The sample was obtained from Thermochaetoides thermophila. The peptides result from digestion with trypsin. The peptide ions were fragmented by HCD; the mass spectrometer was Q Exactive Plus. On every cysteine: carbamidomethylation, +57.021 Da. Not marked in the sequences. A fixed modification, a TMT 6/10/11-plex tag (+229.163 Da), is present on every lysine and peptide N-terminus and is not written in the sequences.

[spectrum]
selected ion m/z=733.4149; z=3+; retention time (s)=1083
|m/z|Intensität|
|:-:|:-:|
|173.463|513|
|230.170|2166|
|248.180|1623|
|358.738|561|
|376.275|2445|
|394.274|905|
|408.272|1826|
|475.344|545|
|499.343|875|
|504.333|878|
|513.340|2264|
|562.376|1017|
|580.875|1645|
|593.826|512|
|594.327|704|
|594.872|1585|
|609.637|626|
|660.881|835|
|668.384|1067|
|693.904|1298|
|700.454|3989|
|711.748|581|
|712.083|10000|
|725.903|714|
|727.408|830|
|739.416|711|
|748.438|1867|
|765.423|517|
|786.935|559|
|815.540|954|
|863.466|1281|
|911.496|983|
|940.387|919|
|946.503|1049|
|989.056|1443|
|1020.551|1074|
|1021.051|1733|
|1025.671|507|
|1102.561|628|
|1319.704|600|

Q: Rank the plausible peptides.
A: EKVPLYM[+15.9949]DGESVK, probability 99%

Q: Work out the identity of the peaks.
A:
- 712.083: parent-CH4SO+++
- 376.275: y1
- 513.340: b5++
- 230.170: tag ion
- 748.438: y5
- 408.272: b3++
- 594.872: b6++
- 863.466: y6
- 668.384: b7++
- 946.503: y7-CH4SO
- 562.376: y3
- 815.540: b3
- 504.333: b5-H2O++
- 727.408: parent-H2O+++
- 725.903: b8++
- 1319.704: y10-CH4SO
- 358.738: b2++
- 475.344: y2
- 1025.671: b5

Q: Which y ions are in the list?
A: y1, y2, y3, y5 and y6.

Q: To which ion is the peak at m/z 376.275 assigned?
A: At m/z 376.275 the ion is y1, which denotes the last residue (K), charge 1+.